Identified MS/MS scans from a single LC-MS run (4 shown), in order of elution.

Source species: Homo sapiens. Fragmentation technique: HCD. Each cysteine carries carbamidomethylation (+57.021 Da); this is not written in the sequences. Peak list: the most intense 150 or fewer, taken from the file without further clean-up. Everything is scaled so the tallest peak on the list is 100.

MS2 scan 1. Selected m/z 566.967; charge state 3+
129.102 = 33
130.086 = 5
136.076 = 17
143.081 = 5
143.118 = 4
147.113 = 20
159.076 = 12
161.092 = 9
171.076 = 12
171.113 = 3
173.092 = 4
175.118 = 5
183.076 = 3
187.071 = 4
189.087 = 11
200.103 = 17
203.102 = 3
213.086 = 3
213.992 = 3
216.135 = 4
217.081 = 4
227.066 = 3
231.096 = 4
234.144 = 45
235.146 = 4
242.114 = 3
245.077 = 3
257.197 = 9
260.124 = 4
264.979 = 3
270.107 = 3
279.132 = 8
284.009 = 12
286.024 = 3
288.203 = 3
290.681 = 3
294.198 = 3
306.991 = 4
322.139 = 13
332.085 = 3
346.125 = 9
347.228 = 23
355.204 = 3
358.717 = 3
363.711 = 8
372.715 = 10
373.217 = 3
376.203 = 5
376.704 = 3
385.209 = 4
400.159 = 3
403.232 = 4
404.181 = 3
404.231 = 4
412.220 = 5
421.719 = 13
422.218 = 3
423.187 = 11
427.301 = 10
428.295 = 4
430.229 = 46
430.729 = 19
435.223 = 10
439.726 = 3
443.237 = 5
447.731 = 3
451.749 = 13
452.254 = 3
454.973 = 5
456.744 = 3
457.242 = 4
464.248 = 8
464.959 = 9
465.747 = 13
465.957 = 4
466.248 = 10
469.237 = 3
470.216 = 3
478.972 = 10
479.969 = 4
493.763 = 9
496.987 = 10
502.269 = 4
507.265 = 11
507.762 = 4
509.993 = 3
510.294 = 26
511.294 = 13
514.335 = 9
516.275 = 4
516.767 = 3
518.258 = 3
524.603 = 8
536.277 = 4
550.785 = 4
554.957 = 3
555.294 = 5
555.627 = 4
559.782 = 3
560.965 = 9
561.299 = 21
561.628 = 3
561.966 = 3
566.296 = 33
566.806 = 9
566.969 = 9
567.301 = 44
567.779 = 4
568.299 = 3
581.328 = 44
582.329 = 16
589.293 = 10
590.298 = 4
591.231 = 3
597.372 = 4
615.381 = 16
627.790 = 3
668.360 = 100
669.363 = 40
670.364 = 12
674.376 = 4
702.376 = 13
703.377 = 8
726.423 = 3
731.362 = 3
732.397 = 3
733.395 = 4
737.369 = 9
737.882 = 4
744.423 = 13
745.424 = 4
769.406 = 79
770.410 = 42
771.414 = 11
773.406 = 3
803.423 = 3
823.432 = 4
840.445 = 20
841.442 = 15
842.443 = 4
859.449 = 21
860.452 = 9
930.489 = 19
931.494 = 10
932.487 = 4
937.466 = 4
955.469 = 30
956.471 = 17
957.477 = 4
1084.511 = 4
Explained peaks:
  147.113 y1 +K
  234.144 y2 +S
  347.228 y3 +I
  510.294 y4 +Y
  581.328 y5 +A
  668.360 y6 +S
  769.406 y7 +T
  385.209 y7++
  840.445 y8 +A
  955.469 y9 +D
  1084.511 y10 +E
  257.197 b2 +KK
  129.102 b2++
  427.301 b4 +GL
  514.335 b5 +S
  615.381 b6 +T
  744.423 b7 +E
  372.715 b7++
  859.449 b8 +D
  430.229 b8++
  930.489 b9 +A
  465.747 b9++
  516.275 b10++ +T
  559.782 b11++ +S
  130.086 y1-NH3
  216.135 y2-H2O
  376.203 y7-H2O++
  937.466 y9-H2O
  469.237 y9-H2O++
  627.790 y12-H2O++
  597.372 b6-H2O
  363.711 b7-H2O++
  421.719 b8-NH3++
  456.744 b9-H2O++
  507.265 b10-H2O++
  550.785 b11-H2O++
  560.965 precursor-H2O+++
  566.969 precursor+++
  143.118 int GL-CO
  159.076 int SA
  161.092 int ST-CO
  171.076 int ST-H2O
  171.113 int GL
  173.092 int AT
  187.071 int DA
  189.087 int ST
  203.102 int TE-CO
  213.086 int TE-H2O
  217.081 int ED-CO
  227.066 int ED-H2O
  231.096 int TE
  242.114 int ATS-H2O
  245.077 int ED
  260.124 int ATS
  322.139 int SAY
  346.125 int TED
  423.187 int TSAY
  435.223 int SAYI
  136.076 imm Y
  235.146 y2 isotope
  373.217 b7++ isotope
  376.704 y7-H2O++ isotope
  422.218 b8-NH3++ isotope
  430.729 b8++ isotope
  466.248 b9++ isotope
  507.762 b10-H2O++ isotope
  511.294 y4 isotope
  582.329 y5 isotope
  669.363 y6 isotope
  670.364 y6 2nd isotope
  745.424 b7 isotope
  770.410 y7 isotope
  771.414 y7 2nd isotope
  841.442 y8 isotope
  842.443 y8 2nd isotope
  860.452 b8 isotope
  931.494 b9 isotope
  956.471 y9 isotope
  957.477 y9 2nd isotope
Candidate: KKGLSTEDATSAYISK [99%]
Chemical formula: C73H123N19O27 | Protein: Acyl-CoA-binding domain-containing protein 7 (ACBD7, Q8N6N7)

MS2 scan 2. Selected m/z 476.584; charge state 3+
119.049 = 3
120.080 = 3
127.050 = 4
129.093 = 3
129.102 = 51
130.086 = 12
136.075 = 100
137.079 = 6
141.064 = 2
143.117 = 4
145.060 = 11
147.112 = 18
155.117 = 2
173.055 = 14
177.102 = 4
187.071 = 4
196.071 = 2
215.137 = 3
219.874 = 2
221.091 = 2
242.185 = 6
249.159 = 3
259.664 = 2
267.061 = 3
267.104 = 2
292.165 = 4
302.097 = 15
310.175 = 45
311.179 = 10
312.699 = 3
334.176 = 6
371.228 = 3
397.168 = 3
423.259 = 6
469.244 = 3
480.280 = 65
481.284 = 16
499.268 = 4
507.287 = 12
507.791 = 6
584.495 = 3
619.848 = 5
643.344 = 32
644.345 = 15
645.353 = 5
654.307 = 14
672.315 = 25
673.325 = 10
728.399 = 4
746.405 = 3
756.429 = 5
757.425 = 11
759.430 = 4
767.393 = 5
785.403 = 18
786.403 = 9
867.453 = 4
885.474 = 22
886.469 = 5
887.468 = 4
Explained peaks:
  147.112 y1 +K
  310.175 y2 +Y
  423.259 y3 +L
  480.280 y4 +G
  643.344 y5 +Y
  756.429 y6 +L
  885.474 y7 +E
  507.287 y8++ +K
  173.055 b2 +DG
  302.097 b3 +E
  672.315 b6 +LKE
  785.403 b7 +L
  129.102 y1-H2O
  130.086 y1-NH3
  292.165 y2-H2O
  867.453 y7-H2O
  397.168 b4-H2O
  654.307 b6-H2O
  767.393 b7-H2O
  145.060 a2
  187.071 int GE
  221.091 int YG
  242.185 int LK
  334.176 int LYG
  371.228 int ELK
  136.075 imm Y
  137.079 imm Y isotope
  311.179 y2 isotope
  481.284 y4 isotope
  507.791 y8++ isotope
  644.345 y5 isotope
  645.353 y5 2nd isotope
  786.403 b7 isotope
Candidate: DGELKELYGLYK [99%]
Chemical formula: C66H102N14O21 | Protein: Acyl-CoA-binding domain-containing protein 7 (ACBD7, Q8N6N7)

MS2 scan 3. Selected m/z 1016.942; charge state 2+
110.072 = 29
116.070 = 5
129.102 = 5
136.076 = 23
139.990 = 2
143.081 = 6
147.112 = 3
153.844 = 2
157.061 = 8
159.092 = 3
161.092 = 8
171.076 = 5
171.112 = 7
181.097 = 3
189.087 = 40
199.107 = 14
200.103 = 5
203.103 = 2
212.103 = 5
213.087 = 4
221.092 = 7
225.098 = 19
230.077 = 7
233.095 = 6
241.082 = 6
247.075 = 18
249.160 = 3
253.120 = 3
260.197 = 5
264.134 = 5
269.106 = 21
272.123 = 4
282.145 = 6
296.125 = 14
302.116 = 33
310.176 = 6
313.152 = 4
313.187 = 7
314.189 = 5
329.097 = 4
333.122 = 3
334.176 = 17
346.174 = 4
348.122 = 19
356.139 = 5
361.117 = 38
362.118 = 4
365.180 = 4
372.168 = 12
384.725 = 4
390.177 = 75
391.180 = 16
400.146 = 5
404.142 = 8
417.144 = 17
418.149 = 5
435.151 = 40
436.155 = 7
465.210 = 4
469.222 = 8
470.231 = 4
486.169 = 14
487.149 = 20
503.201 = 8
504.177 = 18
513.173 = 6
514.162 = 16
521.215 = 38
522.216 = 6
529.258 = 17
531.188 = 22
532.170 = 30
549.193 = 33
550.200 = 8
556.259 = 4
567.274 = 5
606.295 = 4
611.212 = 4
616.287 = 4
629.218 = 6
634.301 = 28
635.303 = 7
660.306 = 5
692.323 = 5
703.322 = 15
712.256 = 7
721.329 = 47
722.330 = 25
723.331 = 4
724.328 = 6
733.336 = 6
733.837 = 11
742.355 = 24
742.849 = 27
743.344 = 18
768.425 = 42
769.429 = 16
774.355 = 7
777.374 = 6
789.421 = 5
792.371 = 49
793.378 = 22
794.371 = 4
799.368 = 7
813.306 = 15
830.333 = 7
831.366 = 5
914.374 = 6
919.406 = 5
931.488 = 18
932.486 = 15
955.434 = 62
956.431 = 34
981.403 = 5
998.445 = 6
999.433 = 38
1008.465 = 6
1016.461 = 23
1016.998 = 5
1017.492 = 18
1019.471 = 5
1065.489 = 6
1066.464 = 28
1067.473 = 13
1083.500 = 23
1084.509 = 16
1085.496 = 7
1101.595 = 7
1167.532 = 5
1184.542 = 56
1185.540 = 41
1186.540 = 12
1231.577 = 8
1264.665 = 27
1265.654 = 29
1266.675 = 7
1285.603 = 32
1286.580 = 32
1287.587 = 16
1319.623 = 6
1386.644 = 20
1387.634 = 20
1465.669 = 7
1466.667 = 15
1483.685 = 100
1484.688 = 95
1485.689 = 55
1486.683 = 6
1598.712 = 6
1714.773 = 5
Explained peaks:
  253.120 y2 +SF
  390.177 y3 +H
  521.215 y4 +M
  634.301 y5 +L
  721.329 y6 +S
  792.371 y7 +A
  955.434 y8 +Y
  1083.500 y9 +Q
  1184.542 y10 +T
  1285.603 y11 +T
  1386.644 y12 +T
  1483.685 y13 +P
  742.355 y13++
  799.368 y14++ +N
  189.087 b2 +ST
  435.151 b4 +MD
  549.193 b5 +N
  372.168 y3-H2O
  503.201 y4-H2O
  616.287 y5-H2O
  703.322 y6-H2O
  774.355 y7-H2O
  1065.489 y9-H2O
  1066.464 y9-NH3
  1167.532 y10-NH3
  1465.669 y13-H2O
  1466.667 y13-NH3
  733.336 y13-H2O++
  733.837 y13-NH3++
  171.076 b2-H2O
  302.116 b3-H2O
  417.144 b4-H2O
  531.188 b5-H2O
  532.170 b5-NH3
  629.218 b6-NH3
  830.333 b8-H2O
  161.092 a2
  171.112 int PT-CO
  181.097 int PT-H2O
  199.107 int PT
  203.103 int TT
  212.103 int NP
  225.098 int HS
  230.077 int DN
  233.095 int TM
  247.075 int MD
  269.106 int MH
  313.152 int NPT
  348.122 int TMD
  356.139 int MHS
  361.117 int MDN
  469.222 int SLMH
  529.258 int PTTTQ
  692.323 int PTTTQY
  110.072 imm H
  136.076 imm Y
  362.118 int MDN isotope
  391.180 y3 isotope
  418.149 b4-H2O isotope
  436.155 b4 isotope
  522.216 y4 isotope
  550.200 b5 isotope
  635.303 y5 isotope
  722.330 y6 isotope
  723.331 y6 2nd isotope
  793.378 y7 isotope
  956.431 y8 isotope
  1067.473 y9-NH3 isotope
  1084.509 y9 isotope
  1185.540 y10 isotope
  1186.540 y10 2nd isotope
  1484.688 y13 isotope
  1485.689 y13 2nd isotope
  1486.683 y13 3rd isotope
Candidate: STMDNPTTTQYASLMHSF picked at isotope +1 [90%]
Chemical formula: C86H130N22O31S2 | Protein: Dynein light chain roadblock-type 1 (DYNLRB1, Q9NP97)

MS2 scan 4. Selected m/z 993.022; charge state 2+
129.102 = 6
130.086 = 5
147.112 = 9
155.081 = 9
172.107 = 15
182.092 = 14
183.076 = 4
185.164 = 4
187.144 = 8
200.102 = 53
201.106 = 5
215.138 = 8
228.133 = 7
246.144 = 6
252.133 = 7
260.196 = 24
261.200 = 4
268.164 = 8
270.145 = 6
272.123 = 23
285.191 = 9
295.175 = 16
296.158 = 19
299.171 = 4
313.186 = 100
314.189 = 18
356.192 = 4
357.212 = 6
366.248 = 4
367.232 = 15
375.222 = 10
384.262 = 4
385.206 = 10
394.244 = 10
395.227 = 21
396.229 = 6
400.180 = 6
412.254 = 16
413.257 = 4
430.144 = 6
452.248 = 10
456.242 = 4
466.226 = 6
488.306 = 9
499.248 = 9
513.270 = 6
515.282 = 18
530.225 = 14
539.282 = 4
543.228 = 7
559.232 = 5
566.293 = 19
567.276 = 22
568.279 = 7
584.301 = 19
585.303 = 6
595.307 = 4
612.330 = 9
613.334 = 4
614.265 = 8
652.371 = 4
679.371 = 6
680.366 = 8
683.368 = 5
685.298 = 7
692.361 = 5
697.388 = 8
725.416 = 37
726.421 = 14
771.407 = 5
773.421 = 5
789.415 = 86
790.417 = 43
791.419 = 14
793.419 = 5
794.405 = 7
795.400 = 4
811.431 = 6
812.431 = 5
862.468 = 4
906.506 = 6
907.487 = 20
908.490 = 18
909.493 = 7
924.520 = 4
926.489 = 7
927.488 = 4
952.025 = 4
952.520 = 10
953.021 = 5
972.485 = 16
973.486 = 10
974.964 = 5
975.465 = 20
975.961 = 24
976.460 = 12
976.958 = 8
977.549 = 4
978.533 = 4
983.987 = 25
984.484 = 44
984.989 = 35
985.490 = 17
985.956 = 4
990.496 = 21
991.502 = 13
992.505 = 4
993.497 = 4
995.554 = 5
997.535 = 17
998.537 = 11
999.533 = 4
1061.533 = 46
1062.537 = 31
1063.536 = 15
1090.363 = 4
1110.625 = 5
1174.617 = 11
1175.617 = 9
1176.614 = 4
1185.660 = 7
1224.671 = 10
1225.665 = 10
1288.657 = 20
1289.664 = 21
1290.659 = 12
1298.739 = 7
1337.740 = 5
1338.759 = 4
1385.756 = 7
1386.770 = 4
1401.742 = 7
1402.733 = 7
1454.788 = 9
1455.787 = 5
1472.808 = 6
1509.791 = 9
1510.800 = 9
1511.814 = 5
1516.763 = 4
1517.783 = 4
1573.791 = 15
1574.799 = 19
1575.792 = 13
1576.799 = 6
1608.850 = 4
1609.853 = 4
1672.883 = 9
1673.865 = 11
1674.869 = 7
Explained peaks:
  990.496 y9
  1061.533 y10 +A
  1174.617 y11 +I
  1288.657 y12 +N
  1401.742 y13 +I
  1516.763 y14 +D
  1573.791 y15 +G
  200.102 b2 +QA
  313.186 b3 +I
  412.254 b4 +V
  584.301 b6 +GD
  697.388 b7 +I
  811.431 b8 +N
  924.520 b9 +I
  995.554 b10 +A
  972.485 y9-H2O
  692.361 y13-H2O++
  182.092 b2-H2O
  183.076 b2-NH3
  295.175 b3-H2O
  296.158 b3-NH3
  394.244 b4-H2O
  395.227 b4-NH3
  452.248 b5-NH3
  566.293 b6-H2O
  567.276 b6-NH3
  679.371 b7-H2O
  680.366 b7-NH3
  793.419 b8-H2O
  794.405 b8-NH3
  906.506 b9-H2O
  907.487 b9-NH3
  977.549 b10-H2O
  978.533 b10-NH3
  172.107 a2
  285.191 a3
  384.262 a4
  984.484 precursor-NH3++
  155.081 int PG
  228.133 int IN
  272.123 int VGD
  299.171 int NIA
  357.212 int DLK
  385.206 int IVGD
  201.106 b2 isotope
  314.189 b3 isotope
  396.229 b4-NH3 isotope
  413.257 b4 isotope
  568.279 b6-NH3 isotope
  585.303 b6 isotope
  812.431 b8 isotope
  908.490 b9-NH3 isotope
  909.493 b9-NH3 2nd isotope
  973.486 y9-H2O isotope
  984.989 precursor-NH3++ isotope
  985.490 precursor-NH3++ 2nd isotope
  991.502 y9 isotope
  992.505 y9 2nd isotope
  1062.537 y10 isotope
  1063.536 y10 2nd isotope
  1175.617 y11 isotope
  1176.614 y11 2nd isotope
  1289.664 y12 isotope
  1290.659 y12 2nd isotope
  1574.799 y15 isotope
  1575.792 y15 2nd isotope
  1576.799 y15 3rd isotope
Candidate: QAIVGDINIACPGMLDLKG [90%]
Chemical formula: C85H145N23O27S2 | Protein: Acyl-CoA-binding domain-containing protein 7 (ACBD7, Q8N6N7)